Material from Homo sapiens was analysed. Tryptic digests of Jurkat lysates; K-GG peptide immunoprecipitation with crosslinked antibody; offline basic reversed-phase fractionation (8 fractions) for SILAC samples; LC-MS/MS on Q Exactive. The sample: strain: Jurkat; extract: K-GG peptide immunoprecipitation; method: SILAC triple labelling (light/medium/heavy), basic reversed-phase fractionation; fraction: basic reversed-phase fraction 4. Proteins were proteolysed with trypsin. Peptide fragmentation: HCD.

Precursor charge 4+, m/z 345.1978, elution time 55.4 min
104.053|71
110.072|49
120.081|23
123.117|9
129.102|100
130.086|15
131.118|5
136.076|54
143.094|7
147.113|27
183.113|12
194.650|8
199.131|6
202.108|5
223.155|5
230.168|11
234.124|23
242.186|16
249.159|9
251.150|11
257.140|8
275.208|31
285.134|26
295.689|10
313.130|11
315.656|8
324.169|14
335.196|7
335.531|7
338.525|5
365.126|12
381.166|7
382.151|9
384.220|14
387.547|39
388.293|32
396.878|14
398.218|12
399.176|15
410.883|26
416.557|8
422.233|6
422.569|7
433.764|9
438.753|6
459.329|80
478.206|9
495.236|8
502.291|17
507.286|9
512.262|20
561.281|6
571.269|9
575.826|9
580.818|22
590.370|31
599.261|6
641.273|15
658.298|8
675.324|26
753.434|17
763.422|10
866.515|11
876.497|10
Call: LNFHLYMALKK (99%)
Mods: none
Formula: C66H104N16O14S
Calculated monoisotopic mass: 1376.7639 Da
Precursor mass error: -1.3 ppm
Explained intensity: 68%
Bond coverage: 10 of 10
Measured neutral mass: 1376.762 Da
Interpreted peaks: 104.053 -> immonium M, 110.072 -> immonium H, 120.081 -> immonium F, 129.102 -> y1-H2O, 130.086 -> y1-NH3, 136.076 -> immonium Y, 147.113 -> y1, 194.650 -> y3++, 223.155 -> internal HL-CO, 230.168 -> y4++, 242.186 -> internal LK, 251.150 -> internal HL, 257.140 -> internal FH-CO, 275.208 -> y2, 285.134 -> internal FH, 295.689 -> y5++, 335.196 -> y8+++, 335.531 -> y8+++ M+1, 384.220 -> y9+++, 388.293 -> y3, 398.218 -> internal FHL, 399.176 -> internal NFH, 422.233 -> y10+++, 422.569 -> y10+++ M+1, 433.764 -> y7++, 459.329 -> y4, 495.236 -> b4-NH3, 502.291 -> y8++, 512.262 -> b4, 561.281 -> internal FHLY, 575.826 -> y9++, 590.370 -> y5, 753.434 -> y6, 866.515 -> y7